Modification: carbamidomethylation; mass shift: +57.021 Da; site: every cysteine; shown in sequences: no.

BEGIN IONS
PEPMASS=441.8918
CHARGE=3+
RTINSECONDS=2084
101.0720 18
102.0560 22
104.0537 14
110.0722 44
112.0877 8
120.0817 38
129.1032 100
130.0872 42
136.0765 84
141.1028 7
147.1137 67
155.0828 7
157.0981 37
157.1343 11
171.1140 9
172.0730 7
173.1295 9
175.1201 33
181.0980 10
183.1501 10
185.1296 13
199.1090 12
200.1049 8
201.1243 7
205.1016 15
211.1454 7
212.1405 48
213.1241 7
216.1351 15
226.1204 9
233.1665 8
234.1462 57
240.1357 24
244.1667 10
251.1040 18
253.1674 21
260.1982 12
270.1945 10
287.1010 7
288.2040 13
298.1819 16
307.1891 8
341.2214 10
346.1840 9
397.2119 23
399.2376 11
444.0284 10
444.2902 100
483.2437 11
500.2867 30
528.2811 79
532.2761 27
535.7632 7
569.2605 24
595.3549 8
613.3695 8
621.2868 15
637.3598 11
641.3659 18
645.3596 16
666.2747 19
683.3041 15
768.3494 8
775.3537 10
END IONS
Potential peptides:
- LREELNGDYSK, probability 99%
Modified residues: none; Precursor error: +5.2 ppm; Explained intensity: 48%; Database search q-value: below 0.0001; Source protein: Citrate synthase (CIT1, A0A1D8PSH3); Residues: 315-325; Species: Candida albicans
Fragment matches:
mz,ion
102.0560,imm. E
112.0877,imm. R-NH3
129.1032,y1-H2O
130.0872,y1-NH3
136.0765,imm. Y
147.1137,y1
199.1090,y3^2
216.1351,y2-H2O
234.1462,y2
253.1674,b2-NH3
270.1945,b2
287.1010,NGD internal
397.2119,y3
399.2376,b3
500.2867,a4
528.2811,b4
569.2605,y5
613.3695,a5
641.3659,b5
666.2747,y6-NH3
683.3041,y6

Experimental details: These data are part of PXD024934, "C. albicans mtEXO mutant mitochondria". The biological source of the sample is Candida albicans. Sample details: material: isolated mitochondria; extract: FASP trypsin digest. Proteins were cut into peptides with trypsin. Which instrument and fragmentation? LTQ Orbitrap Elite and HCD.